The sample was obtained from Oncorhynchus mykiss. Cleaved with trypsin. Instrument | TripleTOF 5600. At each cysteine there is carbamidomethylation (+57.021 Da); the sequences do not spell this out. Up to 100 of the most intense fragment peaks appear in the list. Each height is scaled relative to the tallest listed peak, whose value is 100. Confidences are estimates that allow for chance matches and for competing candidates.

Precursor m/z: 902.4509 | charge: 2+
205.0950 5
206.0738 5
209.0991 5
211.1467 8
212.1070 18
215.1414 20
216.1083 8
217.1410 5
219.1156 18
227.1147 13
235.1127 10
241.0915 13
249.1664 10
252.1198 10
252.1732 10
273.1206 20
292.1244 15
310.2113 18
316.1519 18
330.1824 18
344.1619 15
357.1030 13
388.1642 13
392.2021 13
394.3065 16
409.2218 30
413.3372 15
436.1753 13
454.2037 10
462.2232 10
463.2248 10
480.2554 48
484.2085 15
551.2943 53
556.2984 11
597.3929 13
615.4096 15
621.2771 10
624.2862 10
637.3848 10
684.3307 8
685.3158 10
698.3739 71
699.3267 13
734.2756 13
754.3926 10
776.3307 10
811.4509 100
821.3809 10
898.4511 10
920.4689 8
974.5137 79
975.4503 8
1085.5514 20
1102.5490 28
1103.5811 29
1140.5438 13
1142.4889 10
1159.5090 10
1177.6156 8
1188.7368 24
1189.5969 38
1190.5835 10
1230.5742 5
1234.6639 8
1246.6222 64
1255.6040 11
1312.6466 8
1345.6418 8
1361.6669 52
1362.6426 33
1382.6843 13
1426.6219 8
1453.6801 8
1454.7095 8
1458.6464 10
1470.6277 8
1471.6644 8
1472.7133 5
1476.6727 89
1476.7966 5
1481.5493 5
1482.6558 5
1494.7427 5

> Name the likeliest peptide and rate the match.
{"LTLDDGSQYLFAAFSR": "almost certain"}

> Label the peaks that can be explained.
215.1414 b(2)+, 219.1156 int. FA, 273.1206 int. GSQ, 310.2113 b(3)-H2O+, 409.2218 y(3)+, 463.2248 y(4)-NH3+, 480.2554 y(4)+, 551.2943 y(5)+, 684.3307 b(7)-H2O+, 698.3739 y(6)+, 811.4509 y(7)+, 974.5137 y(8)+, 975.4503 b(9)-H2O+, 1085.5514 y(9)-NH3+, 1102.5490 y(9)+, 1189.5969 y(10)+, 1246.6222 y(11)+, 1361.6669 y(12)+, 1458.6464 y(13)-H2O+, 1476.6727 y(13)+

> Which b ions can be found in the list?
b2.

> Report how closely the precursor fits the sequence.
Expected m/z 902.4492; deviation +1.8 ppm.

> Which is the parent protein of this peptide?
Spectrin, beta, non-erythrocytic 5 (A0A8C7TQQ7), residues 3871 to 3886 (shared; other genes: 1).